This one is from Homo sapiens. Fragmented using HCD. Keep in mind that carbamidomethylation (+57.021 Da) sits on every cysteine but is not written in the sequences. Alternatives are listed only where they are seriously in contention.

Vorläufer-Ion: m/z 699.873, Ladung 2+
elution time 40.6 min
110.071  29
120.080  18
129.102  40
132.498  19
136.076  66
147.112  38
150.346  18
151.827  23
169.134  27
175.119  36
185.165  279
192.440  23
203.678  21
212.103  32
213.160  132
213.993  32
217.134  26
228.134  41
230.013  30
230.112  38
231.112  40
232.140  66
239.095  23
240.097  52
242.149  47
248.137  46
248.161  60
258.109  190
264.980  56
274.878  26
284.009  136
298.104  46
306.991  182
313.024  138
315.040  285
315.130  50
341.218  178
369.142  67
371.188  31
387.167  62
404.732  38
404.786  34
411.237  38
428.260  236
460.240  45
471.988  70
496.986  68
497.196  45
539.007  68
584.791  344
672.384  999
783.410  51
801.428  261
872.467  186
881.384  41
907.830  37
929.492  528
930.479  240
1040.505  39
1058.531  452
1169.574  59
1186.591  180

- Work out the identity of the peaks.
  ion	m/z
y(1)+ +R	175.119
y(2)+ +G	232.140
y(4)+ +PV	428.260
y(6)+ +PF	672.384
y(7)+ +E	801.428
y(8)+ +A	872.467
y(9)+ +G	929.492
y(10)+ +E	1058.531
y(11)+ +Q	1186.591
b(2)+ +VI	213.160
b(3)+ +Q	341.218
y(4)-NH3+	411.237
y(7)-H2O+	783.410
y(10)-H2O+	1040.505
y(11)-NH3+	1169.574
y(11)-H2O++	584.791
a(2)+	185.165
int. QE-CO	230.112
int. QE-H2O	240.097
int. IQ	242.149
int. QE	258.109
int. QEG	315.130
immonium F	120.080

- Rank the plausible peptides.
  {"VIQEGAEPFPVGR": "99%"}

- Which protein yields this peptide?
  Polyhomeotic-like protein 2 (PHC2, Q8IXK0), residues 577 to 589.

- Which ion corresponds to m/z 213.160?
  At m/z 213.160: b(2)+, corresponding to the first 2 residues (VI), charge 1+.

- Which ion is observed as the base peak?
  The peak at m/z 672.384 comes from y(6)+, that is, the last 6 residues (PFPVGR), charge 1+.